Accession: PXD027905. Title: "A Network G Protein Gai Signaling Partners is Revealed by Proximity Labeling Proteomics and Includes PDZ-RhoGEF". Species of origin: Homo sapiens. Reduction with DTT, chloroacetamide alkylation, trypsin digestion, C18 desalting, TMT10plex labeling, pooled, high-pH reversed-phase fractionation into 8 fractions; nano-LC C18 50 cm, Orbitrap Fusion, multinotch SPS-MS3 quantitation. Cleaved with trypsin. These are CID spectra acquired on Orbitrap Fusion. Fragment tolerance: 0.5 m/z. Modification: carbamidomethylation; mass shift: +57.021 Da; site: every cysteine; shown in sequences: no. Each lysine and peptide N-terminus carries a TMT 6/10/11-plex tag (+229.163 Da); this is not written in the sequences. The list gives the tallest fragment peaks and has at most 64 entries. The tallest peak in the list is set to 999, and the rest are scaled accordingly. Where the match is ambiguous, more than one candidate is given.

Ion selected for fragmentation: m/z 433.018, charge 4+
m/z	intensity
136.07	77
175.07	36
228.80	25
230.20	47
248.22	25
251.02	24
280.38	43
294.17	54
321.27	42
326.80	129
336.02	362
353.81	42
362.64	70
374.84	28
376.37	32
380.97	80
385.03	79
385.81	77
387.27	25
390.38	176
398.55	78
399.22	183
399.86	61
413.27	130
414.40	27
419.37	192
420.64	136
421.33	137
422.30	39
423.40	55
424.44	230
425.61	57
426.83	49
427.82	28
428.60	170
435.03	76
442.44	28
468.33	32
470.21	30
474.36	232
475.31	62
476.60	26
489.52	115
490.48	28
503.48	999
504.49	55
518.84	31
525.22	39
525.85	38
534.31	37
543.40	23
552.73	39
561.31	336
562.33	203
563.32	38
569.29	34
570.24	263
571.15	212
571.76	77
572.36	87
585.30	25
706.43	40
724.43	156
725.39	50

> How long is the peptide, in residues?
Its length is 11 residues.

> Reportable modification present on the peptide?
No, there is none to report.

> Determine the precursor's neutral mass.
1728.043 Da, i.e. (m/z − 1.00728) × 4.

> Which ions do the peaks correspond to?
175.07 is y1; 387.27 is y3; 474.36 is y4; 561.31 is y5; 724.43 is y6; 399.22 is b3^2; 503.48 is b5^2; 336.02 is b5^3; 419.37 is b7^3; 390.38 is b6^3 or b3-H2O^2; 428.60 is precursor-H2O^4; 136.07 is imm(Y); 475.31 is y4+i; 725.39 is y6+i

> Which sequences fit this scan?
{"KPLAHYSSLVR": "secure"}

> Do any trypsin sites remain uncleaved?
Zero.

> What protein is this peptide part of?
Next to BRCA1 gene 1 protein (NBR1, Q14596), residues 109 to 119.